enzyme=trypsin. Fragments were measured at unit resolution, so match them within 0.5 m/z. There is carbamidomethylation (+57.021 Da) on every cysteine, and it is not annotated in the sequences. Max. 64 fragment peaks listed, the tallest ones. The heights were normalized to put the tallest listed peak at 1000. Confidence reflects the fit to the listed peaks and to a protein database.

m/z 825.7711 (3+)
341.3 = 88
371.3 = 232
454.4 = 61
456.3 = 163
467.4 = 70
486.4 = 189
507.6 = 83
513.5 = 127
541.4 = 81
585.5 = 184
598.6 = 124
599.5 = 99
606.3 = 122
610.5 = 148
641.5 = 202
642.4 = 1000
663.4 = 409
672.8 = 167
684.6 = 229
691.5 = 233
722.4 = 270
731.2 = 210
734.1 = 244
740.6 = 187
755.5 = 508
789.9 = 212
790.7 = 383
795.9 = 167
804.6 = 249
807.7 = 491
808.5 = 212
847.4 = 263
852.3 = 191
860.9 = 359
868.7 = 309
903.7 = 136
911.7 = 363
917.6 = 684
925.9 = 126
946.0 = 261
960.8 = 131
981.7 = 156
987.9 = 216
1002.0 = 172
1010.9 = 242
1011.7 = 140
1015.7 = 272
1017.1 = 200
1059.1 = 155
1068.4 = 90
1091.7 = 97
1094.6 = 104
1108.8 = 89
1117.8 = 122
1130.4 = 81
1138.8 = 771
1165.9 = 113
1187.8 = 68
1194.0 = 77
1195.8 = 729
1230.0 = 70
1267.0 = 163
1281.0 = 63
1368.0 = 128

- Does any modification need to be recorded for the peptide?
  Yes: a heavy SILAC label on K11 and a heavy SILAC label on R22.

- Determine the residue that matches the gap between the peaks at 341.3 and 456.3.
  The difference is 115.0, which corresponds to aspartate (D), residue mass 115.0.

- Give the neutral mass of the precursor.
  2474.291 Da, obtained as 3 × (m/z − 1.00728).

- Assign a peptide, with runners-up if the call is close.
  QAQDLALQQNK(+8)DVFILGEDVGR(+10)
Est. probability: 99%
Other possibilities: none found

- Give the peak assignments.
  {"y3": 341.3, "y4": 456.3, "y5": 585.5, "y6": 642.4, "b13^2+": 731.2, "b7 or y13^2+": 740.6, "y7": 755.5, "y14^2+ or b14^2+": 804.6, "b15-H2O^2+": 852.3, "b15^2+": 860.9, "y8 or y15^2+": 868.7, "b16^2+": 917.6, "b17^2+": 946.0, "y17^2+": 960.8, "b18^2+": 1010.9, "y9": 1015.7, "y18^2+": 1017.1, "b19^2+": 1068.4, "b20-H2O^2+": 1108.8, "b20^2+": 1117.8, "y20^2+": 1138.8}

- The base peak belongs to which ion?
  The signal at m/z 642.4 is annotated y6: the last 6 residues (GEDVGR), charge 1+.

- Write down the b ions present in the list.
  b13, b15, b16, b17, b18, b19 and b20.

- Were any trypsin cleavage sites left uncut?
  No.